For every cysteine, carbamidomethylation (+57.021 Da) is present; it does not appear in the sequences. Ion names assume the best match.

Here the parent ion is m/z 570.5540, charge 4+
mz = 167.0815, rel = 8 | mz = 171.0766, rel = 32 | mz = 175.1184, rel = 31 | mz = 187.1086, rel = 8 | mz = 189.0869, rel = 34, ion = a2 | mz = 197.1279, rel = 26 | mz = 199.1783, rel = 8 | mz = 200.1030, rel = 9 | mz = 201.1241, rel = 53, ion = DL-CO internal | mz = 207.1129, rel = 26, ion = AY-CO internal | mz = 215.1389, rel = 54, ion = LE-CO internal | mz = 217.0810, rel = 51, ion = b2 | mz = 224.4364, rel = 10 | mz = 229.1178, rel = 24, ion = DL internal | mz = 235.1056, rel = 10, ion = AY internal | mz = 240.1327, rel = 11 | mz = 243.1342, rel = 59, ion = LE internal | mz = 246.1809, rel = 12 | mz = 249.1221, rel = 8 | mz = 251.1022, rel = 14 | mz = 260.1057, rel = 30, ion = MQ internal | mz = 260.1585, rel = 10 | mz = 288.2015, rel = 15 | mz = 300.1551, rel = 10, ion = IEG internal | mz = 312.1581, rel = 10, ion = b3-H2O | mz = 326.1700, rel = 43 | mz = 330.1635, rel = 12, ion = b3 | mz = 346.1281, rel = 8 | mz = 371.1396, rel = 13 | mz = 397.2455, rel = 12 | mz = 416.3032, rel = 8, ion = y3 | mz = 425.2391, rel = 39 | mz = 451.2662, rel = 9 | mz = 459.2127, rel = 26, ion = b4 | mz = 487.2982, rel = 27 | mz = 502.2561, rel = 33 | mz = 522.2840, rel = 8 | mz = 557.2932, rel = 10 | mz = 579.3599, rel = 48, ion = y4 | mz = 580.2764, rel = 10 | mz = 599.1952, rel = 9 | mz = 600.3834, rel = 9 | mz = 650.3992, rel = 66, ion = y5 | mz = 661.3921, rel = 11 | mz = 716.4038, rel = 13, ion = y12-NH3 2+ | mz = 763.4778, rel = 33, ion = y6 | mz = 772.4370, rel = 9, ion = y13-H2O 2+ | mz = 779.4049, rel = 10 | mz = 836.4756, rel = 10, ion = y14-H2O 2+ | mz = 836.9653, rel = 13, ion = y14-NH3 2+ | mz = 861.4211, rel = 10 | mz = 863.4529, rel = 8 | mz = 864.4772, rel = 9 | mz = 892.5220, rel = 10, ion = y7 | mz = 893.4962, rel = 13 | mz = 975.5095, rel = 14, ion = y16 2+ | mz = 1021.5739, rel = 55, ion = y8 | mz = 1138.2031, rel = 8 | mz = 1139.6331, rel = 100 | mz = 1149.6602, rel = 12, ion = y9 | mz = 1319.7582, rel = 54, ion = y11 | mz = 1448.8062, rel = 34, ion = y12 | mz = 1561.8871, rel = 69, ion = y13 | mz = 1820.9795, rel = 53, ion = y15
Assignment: TDLEMQIEGLKEELAYLRK, 0.99
Elemental formula: C100H167N25O33S
Protein's organism: Homo sapiens
Measured neutral mass: 2278.187 Da

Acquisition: Organism(s): Verticillium dahliae JR2. Conditions of this sample: strain: JR2; material: mycelium; medium: potato dextrose medium; time: 72 h growth; extract: GFP-Trap affinity pull-down. The digestion used trypsin. Instrument used: Q Exactive HF. Processing: isotope clusters collapsed and converted to charge 1; other peaks left as measured.